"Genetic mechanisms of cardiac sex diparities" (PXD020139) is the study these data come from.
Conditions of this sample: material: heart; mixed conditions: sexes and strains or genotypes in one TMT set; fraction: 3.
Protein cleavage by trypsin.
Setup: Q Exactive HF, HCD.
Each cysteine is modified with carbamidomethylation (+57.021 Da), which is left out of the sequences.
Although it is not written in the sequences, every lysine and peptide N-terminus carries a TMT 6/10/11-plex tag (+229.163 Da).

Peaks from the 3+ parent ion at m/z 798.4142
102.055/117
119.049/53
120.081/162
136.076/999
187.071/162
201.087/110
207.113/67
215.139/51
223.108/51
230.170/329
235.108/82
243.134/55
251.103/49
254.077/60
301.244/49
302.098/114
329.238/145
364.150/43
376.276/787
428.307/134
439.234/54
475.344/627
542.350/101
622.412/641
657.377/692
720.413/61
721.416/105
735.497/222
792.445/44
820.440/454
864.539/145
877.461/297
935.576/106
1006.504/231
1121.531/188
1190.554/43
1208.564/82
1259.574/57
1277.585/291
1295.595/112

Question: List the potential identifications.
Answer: VVNDYGEDSSYAELFVK
Estimated probability: 0.99

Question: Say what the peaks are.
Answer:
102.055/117 imm. E
119.049/53 ?
120.081/162 imm. F
136.076/999 imm. Y
187.071/162 internal GE
201.087/110 internal AE
207.113/67 internal YA-CO
215.139/51 internal EL-CO
223.108/51 internal SY-CO
230.170/329 whole tag
235.108/82 internal YA
243.134/55 internal EL
251.103/49 internal SY
254.077/60 ?
301.244/49 a1
302.098/114 internal GED
329.238/145 b1
364.150/43 internal YAE
376.276/787 y1
428.307/134 b2
439.234/54 ?
475.344/627 y2
542.350/101 b3
622.412/641 y3
657.377/692 b4
720.413/61 ?
721.416/105 ?
735.497/222 y4
792.445/44 a5
820.440/454 b5
864.539/145 y5
877.461/297 b6
935.576/106 y6
1006.504/231 b7
1121.531/188 b8
1190.554/43 b9-H2O
1208.564/82 b9
1259.574/57 ?
1277.585/291 b10-H2O
1295.595/112 b10

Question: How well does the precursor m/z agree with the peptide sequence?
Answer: Theory gives m/z 798.4141; the error is then +0.2 ppm.

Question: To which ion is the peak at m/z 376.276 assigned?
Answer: The identity of the m/z 376.276 peak is y1: the last residue (K), charge 1+.

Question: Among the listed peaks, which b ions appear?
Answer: b1, b2, b3, b4, b5, b6, b7, b8, b9 and b10.

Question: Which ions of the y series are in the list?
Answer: y1, y2, y3, y4, y5 and y6.